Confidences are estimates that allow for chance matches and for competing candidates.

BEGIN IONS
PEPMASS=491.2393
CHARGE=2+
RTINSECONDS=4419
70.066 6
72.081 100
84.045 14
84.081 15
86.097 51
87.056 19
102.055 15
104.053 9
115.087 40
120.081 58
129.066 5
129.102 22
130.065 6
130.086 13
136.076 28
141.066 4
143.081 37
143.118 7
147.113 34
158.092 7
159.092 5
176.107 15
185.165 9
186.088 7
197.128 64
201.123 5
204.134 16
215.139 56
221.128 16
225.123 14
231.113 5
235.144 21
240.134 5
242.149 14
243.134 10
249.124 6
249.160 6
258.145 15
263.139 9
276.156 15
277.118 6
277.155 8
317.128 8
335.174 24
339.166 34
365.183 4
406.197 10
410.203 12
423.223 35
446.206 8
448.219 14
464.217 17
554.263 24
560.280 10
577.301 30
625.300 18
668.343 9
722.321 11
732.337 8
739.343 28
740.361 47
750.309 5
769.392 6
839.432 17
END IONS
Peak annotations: 147.113 = y1 +K; 276.156 = y2 +E; 423.223 = y3 +F; 554.263 = y4 +M; 625.300 = y5 +A; 739.343 = y6 +N; 243.134 = b2 +EL; 129.102 = y1-H2O; 130.086 = y1-NH3; 258.145 = y2-H2O; 406.197 = y3-NH3; 722.321 = y6-NH3; 225.123 = b2-H2O; 339.166 = b3-H2O; 410.203 = b4-H2O; 102.055 = a1; 215.139 = a2; 317.128 = NAM internal; 84.045 = imm(E-H2O); 84.081 = imm(K-NH3); 86.097 = imm(L/I); 87.056 = imm(N); 104.053 = imm(M); 120.081 = imm(F)
Proposed peptide: ELNAMFEK
Match confidence: high, 99%
Lower-ranked matches: none found
PTMs: none | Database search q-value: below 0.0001 | Neutral mass: 980.464 Da | Residues the ladder does not order: E1-L2
Probably co-isolated: AAVYLEMGK, charge 2, m/z 491.26; its peaks: 143.081 = b2; 204.134 = y2; 242.149 = b3; 335.174 = y3; 464.217 = y4; 577.301 = y5; 740.361 = y6; 839.432 = y7

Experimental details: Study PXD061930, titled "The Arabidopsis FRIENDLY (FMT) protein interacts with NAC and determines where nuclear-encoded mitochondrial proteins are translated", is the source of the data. Sample origin: Arabidopsis thaliana. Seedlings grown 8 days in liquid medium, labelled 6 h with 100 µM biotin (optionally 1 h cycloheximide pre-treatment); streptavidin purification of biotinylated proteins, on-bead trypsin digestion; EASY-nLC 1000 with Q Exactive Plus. The sample: material: seedlings; time: 8 days growth, 6 h biotin labelling; medium: liquid medium; extract: streptavidin-purified biotinylated proteins, on-bead trypsin digest. Proteolysis was carried out with trypsin. The experiment used Q Exactive Plus as its mass spectrometer.